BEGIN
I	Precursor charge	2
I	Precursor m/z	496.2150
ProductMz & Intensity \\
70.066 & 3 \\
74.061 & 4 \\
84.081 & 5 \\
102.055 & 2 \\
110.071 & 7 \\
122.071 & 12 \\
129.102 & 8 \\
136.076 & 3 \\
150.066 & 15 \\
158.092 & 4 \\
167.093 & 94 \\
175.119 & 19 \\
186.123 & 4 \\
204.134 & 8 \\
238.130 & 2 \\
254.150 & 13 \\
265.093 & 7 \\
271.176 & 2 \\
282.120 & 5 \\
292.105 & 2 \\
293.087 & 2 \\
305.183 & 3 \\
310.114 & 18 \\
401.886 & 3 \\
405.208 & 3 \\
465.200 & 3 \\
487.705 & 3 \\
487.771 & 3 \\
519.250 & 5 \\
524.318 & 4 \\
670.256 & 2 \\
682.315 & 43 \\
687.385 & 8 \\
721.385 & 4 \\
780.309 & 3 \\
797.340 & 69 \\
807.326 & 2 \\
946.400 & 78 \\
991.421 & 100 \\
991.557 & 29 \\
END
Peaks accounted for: 175.119 is y1 +R, 405.208 is y3 +TE, 519.250 is y4 +N, 682.315 is y5 +Y, 797.340 is y6 +D, 310.114 is b2 +H[Carbamidomethyl]D, 158.092 is y1-NH3, 780.309 is y6-NH3, 292.105 is b2-H2O, 670.256 is b5-H2O, 167.093 is a1, 282.120 is a2, 487.705 is parent-NH3(2+), 991.421 is parent, 74.061 is immonium T, 102.055 is immonium E, 110.071 is immonium H, 136.076 is immonium Y
First choice: H[Carbamidomethyl]DYNTER [50%]; else [Carbamidomethyl]-HDYNTER [35%]
Positional isomers that this scan does not fully resolve.
Source protein: Small ribosomal subunit protein uS15 (rpsO, A5FJZ2)
Organism: Flavobacterium johnsoniae
Precursor neutral mass: 990.415 Da

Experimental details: Sample from Flavobacterium johnsoniae. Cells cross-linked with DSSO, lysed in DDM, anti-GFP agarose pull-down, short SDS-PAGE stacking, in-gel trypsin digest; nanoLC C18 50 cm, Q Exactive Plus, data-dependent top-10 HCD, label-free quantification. Recorded for this sample: strain: CJ1827 (streptomycin-resistant derivative of ATCC 17061); material: cell lysate; medium: Casitone Yeast Extract (CYE); extract: anti-GFP co-immunoprecipitation after DSSO cross-linking. Proteolysis was carried out with trypsin. Data were collected on Q Exactive Plus. The software merged each recognised isotope cluster into one peak at charge 1.